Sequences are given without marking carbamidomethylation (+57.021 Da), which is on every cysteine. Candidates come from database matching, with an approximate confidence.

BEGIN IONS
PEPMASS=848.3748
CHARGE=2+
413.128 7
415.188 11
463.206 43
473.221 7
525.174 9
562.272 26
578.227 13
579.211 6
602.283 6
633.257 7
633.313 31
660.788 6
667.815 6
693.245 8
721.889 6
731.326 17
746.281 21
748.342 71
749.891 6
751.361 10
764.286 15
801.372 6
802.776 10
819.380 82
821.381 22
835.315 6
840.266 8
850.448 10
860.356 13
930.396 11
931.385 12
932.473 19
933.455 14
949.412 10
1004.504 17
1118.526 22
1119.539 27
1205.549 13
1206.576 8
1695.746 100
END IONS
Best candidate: TGSNMSDALAN(+0.98)AVCQR
Match confidence: secure
PTMs: deamidation on N11
Chemical formula: C65H110N22O27S2
Explained intensity: 73%
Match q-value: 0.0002
Protein match: LIM and senescent cell antigen-like-containing domain protein 2 (LIMS2, Q7Z4I7)
Protein's organism: Homo sapiens
Precursor neutral mass: 1694.735 Da
Fragment matches: 463.206 y_3; 562.272 y_4; 633.313 y_5; 748.342 y_6; 819.380 y_7; 932.473 y_8; 1118.526 y_10; 1205.549 y_11; 578.227 b_6; 693.245 b_7; 764.286 b_8; 731.326 y_6-NH3; 746.281 b_8-H2O; 860.356 b_9-NH3; 930.396 b_10-H2O; 931.385 b_10-NH3; 1695.746 parent; 1119.539 y_10 isotope

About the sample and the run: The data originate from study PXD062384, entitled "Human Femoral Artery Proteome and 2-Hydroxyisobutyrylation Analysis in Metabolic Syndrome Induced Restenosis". Organism(s): Homo sapiens. The study examines how metabolic syndrome relates to restenosis after stenting in peripheral arterial disease, profiling the proteome and lysine 2-hydroxyisobutyrylation (Khib) in human femoral artery tissue. Whole-proteome and Khib-modified peptide analyses were performed on restenotic vessels from patients with and without metabolic syndrome. The peptides result from digestion with trypsin. The experiment used timsTOF Pro as its mass spectrometer. Charge deconvolution was applied to those fragments whose charge was readable.